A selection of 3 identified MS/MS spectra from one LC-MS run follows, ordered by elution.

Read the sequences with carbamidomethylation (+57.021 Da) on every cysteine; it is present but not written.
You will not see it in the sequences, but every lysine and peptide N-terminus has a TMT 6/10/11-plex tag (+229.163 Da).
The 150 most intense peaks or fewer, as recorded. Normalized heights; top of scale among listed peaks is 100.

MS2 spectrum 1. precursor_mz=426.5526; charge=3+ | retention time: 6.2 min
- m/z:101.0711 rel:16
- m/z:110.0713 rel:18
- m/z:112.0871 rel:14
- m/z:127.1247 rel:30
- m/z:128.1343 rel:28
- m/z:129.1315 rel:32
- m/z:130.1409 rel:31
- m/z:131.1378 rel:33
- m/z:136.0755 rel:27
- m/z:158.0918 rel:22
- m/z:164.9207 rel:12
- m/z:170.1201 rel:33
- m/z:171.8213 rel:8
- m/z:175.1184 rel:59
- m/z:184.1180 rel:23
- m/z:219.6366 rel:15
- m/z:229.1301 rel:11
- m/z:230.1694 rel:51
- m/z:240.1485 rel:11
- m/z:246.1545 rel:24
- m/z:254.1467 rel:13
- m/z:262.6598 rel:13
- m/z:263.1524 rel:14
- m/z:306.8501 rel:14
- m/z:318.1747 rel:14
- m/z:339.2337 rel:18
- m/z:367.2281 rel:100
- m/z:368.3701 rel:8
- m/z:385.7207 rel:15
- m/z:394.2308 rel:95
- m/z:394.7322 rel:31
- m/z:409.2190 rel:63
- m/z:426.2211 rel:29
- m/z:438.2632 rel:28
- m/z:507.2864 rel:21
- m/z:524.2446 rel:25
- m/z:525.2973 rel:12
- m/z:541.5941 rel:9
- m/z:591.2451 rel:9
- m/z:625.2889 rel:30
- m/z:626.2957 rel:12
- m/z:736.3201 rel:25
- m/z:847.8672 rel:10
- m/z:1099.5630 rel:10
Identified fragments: y1 +R 175.1184, y2 +A 246.1545, y3 +Y 409.2190, y4 +D 524.2446, y5 +T 625.2889, b1 +H 367.2281, b1 2+ 184.1180, b2 +A 438.2632, b2 2+ 219.6366, b3 +S 525.2973, b3 2+ 263.1524, y1-NH3 158.0918, y2-NH3 229.1301, y6-NH3 736.3201, b3-H2O 507.2864, b3-H2O 2+ 254.1467, b4-H2O 2+ 318.1747, a1 339.2337, imm Q 101.0711, imm H 110.0713, imm R-NH3 112.0871, imm Y 136.0755, tag ion 230.1694, reporter ion 127.1247, reporter ion 128.1343, reporter ion 129.1315, reporter ion 130.1409, reporter ion 131.1378, y5 13C 626.2957
Proposed peptide: HASQTDYAR
Confidence in the match: 0.99
Other candidates: none
Modifications: only the fixed ones
Calculated mass: 1276.6363 Da
Cleavages seen: 8 of 8
Order not fixed by the main ion series: none

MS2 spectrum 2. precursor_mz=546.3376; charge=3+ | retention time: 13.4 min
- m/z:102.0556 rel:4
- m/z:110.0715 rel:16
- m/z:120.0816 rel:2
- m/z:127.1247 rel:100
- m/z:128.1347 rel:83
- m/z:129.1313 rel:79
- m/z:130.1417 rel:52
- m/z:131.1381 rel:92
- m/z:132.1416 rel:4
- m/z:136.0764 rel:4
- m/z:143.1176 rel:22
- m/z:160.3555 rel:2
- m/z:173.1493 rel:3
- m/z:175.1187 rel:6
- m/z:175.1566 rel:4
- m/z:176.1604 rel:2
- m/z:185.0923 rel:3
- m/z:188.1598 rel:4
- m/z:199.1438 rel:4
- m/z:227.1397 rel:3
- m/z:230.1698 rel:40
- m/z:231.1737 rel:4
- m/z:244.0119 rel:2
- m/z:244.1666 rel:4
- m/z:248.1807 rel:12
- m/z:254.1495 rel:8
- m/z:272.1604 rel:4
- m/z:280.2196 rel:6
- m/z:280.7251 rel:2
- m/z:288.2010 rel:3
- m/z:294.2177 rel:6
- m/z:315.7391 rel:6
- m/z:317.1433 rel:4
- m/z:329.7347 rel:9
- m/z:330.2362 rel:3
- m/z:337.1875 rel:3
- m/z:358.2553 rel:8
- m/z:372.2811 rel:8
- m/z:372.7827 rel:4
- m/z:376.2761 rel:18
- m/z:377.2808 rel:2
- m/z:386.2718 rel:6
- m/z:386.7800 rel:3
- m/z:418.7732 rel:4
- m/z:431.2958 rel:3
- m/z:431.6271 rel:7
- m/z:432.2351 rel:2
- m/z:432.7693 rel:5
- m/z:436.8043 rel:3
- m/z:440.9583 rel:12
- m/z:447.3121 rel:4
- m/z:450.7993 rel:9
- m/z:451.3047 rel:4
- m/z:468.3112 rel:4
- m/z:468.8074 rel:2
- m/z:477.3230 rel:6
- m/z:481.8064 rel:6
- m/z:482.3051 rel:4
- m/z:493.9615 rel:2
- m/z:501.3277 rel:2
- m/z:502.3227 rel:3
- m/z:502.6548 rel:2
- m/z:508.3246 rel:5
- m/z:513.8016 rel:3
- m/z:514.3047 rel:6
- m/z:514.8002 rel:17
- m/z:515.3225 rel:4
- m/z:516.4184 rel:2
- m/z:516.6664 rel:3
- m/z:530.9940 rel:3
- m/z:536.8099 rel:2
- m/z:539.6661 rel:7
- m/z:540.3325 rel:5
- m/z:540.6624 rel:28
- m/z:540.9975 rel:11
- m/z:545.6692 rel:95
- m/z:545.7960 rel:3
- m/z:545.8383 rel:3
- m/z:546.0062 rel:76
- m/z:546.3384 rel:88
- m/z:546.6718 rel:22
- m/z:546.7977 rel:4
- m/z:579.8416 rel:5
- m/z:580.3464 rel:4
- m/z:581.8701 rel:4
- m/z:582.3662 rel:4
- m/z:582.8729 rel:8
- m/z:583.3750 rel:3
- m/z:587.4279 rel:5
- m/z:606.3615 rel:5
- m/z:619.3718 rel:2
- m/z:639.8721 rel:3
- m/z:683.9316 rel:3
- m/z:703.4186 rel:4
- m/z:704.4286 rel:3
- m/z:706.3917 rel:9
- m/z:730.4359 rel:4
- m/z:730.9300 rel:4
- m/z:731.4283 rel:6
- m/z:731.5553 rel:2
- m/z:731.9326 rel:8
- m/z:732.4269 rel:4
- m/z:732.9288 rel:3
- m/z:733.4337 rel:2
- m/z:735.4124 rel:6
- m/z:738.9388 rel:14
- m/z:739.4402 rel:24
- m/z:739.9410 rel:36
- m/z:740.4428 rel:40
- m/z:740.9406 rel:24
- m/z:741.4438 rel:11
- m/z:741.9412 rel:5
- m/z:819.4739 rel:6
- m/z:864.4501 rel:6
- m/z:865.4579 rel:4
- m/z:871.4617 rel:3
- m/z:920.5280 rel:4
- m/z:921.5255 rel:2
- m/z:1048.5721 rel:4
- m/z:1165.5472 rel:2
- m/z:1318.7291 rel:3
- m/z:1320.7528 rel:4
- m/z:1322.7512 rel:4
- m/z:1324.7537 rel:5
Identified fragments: y1 +K 376.2761, y2 +T 477.3230, y3 +E 606.3615, y4 +E 735.4124, y5 +E 864.4501, y7 +AI 1048.5721, b1 +K 587.4279, b1 2+ 294.2177, b2 2+ +A 329.7347, b4 2+ +IE 450.7993, b5 2+ +E 515.3225, b6 2+ +E 579.8416, precursor-H2O 3+ 539.6661, precursor 3+ 545.6692, imm E 102.0556, tag ion 230.1698, reporter ion 127.1247, reporter ion 128.1347, reporter ion 129.1313, reporter ion 130.1417, reporter ion 131.1381, reporter ion 13C 132.1416, tag ion 13C 231.1737, b2 2+ 13C 330.2362, y1 13C 377.2808, b4 2+ 13C 451.3047, precursor 3+ 13C 546.0062, precursor 3+ 13C2 546.3384, precursor 3+ 13C3 546.6718, b6 2+ 13C 580.3464, y5 13C 865.4579
Proposed peptide: KAIEEETK as its M+2 isotope
Confidence in the match: 0.99
Other candidates: none
Modifications: only the fixed ones
Calculated mass: 1633.9859 Da
Cleavages seen: 7 of 7
Order not fixed by the main ion series: none

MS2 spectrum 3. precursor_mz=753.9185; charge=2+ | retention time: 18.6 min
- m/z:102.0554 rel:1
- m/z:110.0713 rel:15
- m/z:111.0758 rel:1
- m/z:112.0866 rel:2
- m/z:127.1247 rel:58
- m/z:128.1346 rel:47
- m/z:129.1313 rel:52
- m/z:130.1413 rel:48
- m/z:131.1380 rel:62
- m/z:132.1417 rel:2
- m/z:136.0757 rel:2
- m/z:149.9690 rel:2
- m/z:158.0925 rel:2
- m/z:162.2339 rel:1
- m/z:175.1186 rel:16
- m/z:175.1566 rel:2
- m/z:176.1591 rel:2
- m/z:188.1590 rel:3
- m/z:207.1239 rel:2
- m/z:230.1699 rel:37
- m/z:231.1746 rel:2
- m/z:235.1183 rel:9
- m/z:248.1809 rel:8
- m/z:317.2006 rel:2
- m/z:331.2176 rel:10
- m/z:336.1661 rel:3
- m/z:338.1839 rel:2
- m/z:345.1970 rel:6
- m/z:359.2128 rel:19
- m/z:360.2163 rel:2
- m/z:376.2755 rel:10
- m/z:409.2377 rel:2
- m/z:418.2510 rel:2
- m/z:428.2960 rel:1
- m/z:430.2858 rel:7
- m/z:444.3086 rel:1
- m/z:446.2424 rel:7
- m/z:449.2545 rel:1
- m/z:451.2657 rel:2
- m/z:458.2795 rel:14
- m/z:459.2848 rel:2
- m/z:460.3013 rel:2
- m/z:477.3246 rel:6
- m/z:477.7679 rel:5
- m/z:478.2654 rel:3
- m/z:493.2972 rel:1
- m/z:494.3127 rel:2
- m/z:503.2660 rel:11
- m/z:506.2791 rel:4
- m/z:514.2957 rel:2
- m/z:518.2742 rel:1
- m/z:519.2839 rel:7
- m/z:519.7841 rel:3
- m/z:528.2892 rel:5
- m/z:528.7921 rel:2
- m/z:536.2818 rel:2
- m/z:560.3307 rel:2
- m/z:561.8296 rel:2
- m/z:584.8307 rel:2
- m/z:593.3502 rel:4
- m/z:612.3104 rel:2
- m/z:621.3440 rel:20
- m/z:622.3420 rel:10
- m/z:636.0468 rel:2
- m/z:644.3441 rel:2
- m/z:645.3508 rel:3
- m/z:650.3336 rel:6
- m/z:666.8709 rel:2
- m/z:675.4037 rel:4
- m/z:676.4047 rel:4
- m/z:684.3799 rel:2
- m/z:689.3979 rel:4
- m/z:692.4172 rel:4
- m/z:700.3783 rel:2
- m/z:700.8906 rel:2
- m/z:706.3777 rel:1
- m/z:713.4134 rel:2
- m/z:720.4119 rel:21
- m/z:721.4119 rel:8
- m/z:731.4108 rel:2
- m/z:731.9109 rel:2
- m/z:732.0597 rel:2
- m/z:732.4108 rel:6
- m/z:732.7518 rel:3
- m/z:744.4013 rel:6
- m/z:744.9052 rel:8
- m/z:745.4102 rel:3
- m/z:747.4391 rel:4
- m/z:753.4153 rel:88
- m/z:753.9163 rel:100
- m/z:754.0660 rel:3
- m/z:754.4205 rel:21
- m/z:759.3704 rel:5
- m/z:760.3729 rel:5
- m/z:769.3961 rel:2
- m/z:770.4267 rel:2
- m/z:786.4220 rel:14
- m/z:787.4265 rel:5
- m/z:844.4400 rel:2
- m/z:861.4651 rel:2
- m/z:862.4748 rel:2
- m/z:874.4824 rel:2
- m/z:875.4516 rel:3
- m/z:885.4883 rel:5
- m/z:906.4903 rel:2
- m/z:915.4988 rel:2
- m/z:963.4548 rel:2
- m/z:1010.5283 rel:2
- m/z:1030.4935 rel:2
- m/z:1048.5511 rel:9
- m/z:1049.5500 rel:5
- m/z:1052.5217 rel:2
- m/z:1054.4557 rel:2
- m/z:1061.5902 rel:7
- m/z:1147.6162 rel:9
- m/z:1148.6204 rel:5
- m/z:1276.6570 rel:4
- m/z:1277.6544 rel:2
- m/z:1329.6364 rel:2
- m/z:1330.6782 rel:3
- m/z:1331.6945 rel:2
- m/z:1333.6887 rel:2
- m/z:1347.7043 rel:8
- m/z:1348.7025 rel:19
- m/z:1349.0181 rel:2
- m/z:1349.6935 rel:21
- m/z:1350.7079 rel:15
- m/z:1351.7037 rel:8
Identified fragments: y1 +R 175.1186, y2 +Y 338.1839, y3 +I 451.2657, y6 +PHT 786.4220, y7 +V 885.4883, y8 +Y 1048.5511, y9 +V 1147.6162, b1 +E 359.2128, b2 +V 458.2795, b3 +Y 621.3440, b4 +V 720.4119, b6 2+ +PH 477.7679, b7 2+ +T 528.2892, b8 2+ +I 584.8307, y1-NH3 158.0925, y6-NH3 769.3961, b7-H2O 2+ 519.2839, a1 331.2176, a2 430.2858, a3 593.3502, a4 692.4172, precursor-NH3 2+ 744.9052, precursor 2+ 753.4153, internal-PH-CO 207.1239, internal-PH 235.1183, internal-PHT 336.1661, internal-PHTIY 612.3104, imm E 102.0554, imm H 110.0713, imm R-NH3 112.0866, imm Y 136.0757, tag ion 230.1699, reporter ion 127.1247, reporter ion 128.1346, reporter ion 129.1313, reporter ion 130.1413, reporter ion 131.1380, imm H 13C 111.0758, reporter ion 13C 132.1417, tag ion 13C 231.1746, b1 13C 360.2163, b2 13C 459.2848, b6 2+ 13C 478.2654, b7-H2O 2+ 13C 519.7841, b7 2+ 13C 528.7921, b3 13C 622.3420, b4 13C 721.4119, precursor-NH3 2+ 13C 745.4102, precursor 2+ 13C 753.9163, precursor 2+ 13C2 754.4205, y6 13C 787.4265, y8 13C 1049.5500, y9 13C 1148.6204
Proposed peptide: EVYVPHTIYR as its M+1 isotope
Confidence in the match: 0.99
Other candidates: none
Modifications: only the fixed ones
Calculated mass: 1504.8241 Da
Cleavages seen: 8 of 9
Source protein: Dedicator of cytokinesis 8 (DOCK8, A0A8V0Y442)
Order not fixed by the main ion series: P5-H6

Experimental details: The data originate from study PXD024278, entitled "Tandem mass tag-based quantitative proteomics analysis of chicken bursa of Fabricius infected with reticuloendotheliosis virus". Organism(s): Gallus gallus. Sample conditions: strain: specific-pathogen-free chicken; material: bursa of Fabricius; fraction: 5. Enzymatic digestion was performed using trypsin. Spectra were acquired by HCD fragmentation; the instrument was Q Exactive Plus.